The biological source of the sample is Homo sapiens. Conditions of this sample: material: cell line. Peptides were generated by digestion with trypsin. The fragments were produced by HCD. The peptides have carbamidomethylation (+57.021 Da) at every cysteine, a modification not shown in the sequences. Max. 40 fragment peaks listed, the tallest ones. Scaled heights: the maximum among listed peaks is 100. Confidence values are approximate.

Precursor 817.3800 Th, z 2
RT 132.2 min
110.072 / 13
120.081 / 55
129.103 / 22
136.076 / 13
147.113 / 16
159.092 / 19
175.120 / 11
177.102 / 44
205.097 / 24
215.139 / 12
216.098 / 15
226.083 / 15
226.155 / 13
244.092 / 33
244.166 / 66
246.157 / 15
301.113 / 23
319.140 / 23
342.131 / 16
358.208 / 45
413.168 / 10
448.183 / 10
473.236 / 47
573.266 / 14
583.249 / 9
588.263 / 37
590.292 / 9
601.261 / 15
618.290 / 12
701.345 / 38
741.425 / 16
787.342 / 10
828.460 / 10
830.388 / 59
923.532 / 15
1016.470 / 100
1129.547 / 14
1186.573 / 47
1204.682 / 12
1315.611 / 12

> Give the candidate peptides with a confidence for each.
1) GFNEGLWEIDN(deam)NPK - high
2) GFNEGLWEIDNN(deam)PK - very low
The site of the modification is ambiguous.

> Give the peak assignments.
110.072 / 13 n/a
120.081 / 55 immonium F
129.103 / 22 y_1-18
136.076 / 13 n/a
147.113 / 16 y_1
159.092 / 19 immonium W
175.120 / 11 n/a
177.102 / 44 a_2
205.097 / 24 b_2
215.139 / 12 n/a
216.098 / 15 int NE-28
226.083 / 15 int NE-18
226.155 / 13 y_2-18
244.092 / 33 int NE
244.166 / 66 y_2
246.157 / 15 n/a
301.113 / 23 int NEG
319.140 / 23 b_3
342.131 / 16 n/a
358.208 / 45 y_3
413.168 / 10 n/a
448.183 / 10 b_4
473.236 / 47 y_4
573.266 / 14 n/a
583.249 / 9 n/a
588.263 / 37 y_5
590.292 / 9 a_6
601.261 / 15 b_6-17
618.290 / 12 b_6
701.345 / 38 y_6
741.425 / 16 n/a
787.342 / 10 b_7-17
828.460 / 10 n/a
830.388 / 59 y_7
923.532 / 15 n/a
1016.470 / 100 y_8
1129.547 / 14 y_9
1186.573 / 47 y_10
1204.682 / 12 n/a
1315.611 / 12 y_11